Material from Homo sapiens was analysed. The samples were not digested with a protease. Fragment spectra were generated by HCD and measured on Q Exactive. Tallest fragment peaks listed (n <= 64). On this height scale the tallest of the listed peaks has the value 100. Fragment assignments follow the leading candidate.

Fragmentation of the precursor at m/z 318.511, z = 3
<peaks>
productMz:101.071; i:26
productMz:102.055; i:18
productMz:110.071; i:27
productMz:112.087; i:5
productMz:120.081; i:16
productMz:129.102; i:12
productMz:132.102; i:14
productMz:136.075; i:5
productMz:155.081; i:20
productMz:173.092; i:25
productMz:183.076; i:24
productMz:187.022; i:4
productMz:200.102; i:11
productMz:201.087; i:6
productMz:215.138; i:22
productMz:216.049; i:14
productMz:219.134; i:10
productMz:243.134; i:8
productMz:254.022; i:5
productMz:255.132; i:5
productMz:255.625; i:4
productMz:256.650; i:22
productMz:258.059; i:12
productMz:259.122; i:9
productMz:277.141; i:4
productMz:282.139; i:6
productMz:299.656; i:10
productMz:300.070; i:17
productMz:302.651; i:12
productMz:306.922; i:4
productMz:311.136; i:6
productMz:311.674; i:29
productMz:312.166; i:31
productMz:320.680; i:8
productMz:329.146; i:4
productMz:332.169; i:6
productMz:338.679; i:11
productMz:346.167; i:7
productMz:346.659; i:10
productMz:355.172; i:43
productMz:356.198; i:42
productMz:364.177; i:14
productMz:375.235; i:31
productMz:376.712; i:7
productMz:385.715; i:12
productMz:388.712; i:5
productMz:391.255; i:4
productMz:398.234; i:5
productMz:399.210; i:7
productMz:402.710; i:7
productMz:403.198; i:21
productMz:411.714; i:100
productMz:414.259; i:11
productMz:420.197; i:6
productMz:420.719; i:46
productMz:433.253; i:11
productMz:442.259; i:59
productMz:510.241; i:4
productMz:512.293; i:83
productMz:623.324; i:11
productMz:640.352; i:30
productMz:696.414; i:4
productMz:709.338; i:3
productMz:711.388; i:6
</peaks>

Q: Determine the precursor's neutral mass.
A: The m/z less the proton mass (1.00728), all multiplied by 3, is 952.511 Da.

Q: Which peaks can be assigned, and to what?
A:
132.102 → y(1) +L
219.134 → y(2) +S
375.235 → y(3) +R
512.293 → y(4) +H
256.650 → y(4)++
640.352 → y(5) +Q
320.680 → y(5)++
711.388 → y(6) +A
356.198 → y(6)++
420.719 → y(7)++ +E
243.134 → b(2) +LE
411.714 → b(7)++
623.324 → y(5)-NH3
311.674 → y(5)-H2O++
312.166 → y(5)-NH3++
402.710 → b(7)-H2O++
403.198 → b(7)-NH3++
215.138 → a(2)
173.092 → int(EA-CO)
183.076 → int(EA-H2O)
200.102 → int(AQ)
201.087 → int(EA)
311.136 → int(EAQ-H2O)
329.146 → int(EAQ)
101.071 → Q immonium
102.055 → E immonium
110.071 → H immonium
112.087 → R-NH3 immonium

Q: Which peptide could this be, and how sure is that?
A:
- LEAQHRSL | 99%

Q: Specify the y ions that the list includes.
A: y1, y2, y3, y4, y5, y6 and y7.